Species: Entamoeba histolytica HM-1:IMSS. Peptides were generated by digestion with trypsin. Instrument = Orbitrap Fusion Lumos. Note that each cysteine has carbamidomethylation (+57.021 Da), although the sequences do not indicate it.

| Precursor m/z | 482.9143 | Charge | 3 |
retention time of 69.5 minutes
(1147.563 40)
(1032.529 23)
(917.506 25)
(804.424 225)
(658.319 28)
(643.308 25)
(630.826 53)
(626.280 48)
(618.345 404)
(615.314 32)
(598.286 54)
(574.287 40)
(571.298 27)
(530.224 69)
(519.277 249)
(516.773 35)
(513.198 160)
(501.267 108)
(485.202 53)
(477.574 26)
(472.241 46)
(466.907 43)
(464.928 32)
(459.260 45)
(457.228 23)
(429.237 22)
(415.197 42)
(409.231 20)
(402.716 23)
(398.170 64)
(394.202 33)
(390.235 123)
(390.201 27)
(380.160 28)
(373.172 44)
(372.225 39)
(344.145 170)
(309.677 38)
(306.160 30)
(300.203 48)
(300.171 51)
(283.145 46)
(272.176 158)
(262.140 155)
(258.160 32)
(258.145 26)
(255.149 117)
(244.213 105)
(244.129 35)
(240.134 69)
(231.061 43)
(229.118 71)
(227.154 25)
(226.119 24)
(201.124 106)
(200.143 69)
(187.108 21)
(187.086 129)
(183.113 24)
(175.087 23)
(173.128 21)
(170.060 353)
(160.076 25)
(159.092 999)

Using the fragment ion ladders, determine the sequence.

Precursor neutral mass is 1445.721 Da (m/z 482.9143, charge state 3+).

Reading the y ions from the C-terminus, with water plus a proton (19.018) as the start:
y2 262.140: +243.122 = a gap, perhaps D + K, or R + S
y3 390.235: +128.095 = K
y4 519.277: +129.042 = E
y5 618.345: +99.068 = V
y6 804.424: +186.079 = W
y7 917.506: +113.082 = L/I
y8 1032.529: +115.023 = D
y9 1147.563: +115.034 = D
Interval from the last y ion to the full peptide (MH+): 299.17 = a gap, perhaps L/I + W

The b-ion series, read from the N-terminus, with a start of 1.007 (one proton):
b2 300.171: +299.164 = a gap, perhaps L/I + W
b3 415.197: +115.026 = D
b4 530.224: +115.027 = D
b5 643.308: +113.084 = L/I

These singly charged ions give only part of the sequence: (299.164 Da)DDLWVEK(243.122 Da). Each L may be isoleucine.

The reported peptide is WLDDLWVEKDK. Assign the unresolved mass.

WL weighs 299.163, for the gap of 299.164.
DK weighs 243.122, for the gap of 243.122.
Whole peptide: calculated 1445.719 Da, measured 1445.721.

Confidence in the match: 99%
Peak labels:
* 159.092 = imm W
* 187.108 = y3-NH3++
* 201.124 = internal LD-CO
* 229.118 = internal LD
* 231.061 = internal DD
* 240.134 = internal EK-H2O
* 244.129 = y2-H2O
* 258.145 = internal EK
* 262.140 = y2
* 272.176 = a2
* 300.171 = b2
* 309.677 = y5++
* 344.145 = internal LDD
* 372.225 = y3-H2O
* 373.172 = internal EKD
* 390.235 = y3
* 394.202 = y6-NH3++
* 402.716 = y6++
* 415.197 = b3
* 457.228 = internal LDDL
* 459.260 = y7++
* 472.241 = internal VEKD
* 501.267 = y4-H2O
* 516.773 = y8++
* 519.277 = y4
* 530.224 = b4
* 574.287 = y9++
* 615.314 = a5
* 618.345 = y5
* 630.826 = y10++
* 643.308 = b5
* 804.424 = y6
* 917.506 = y7
* 1032.529 = y8
* 1147.563 = y9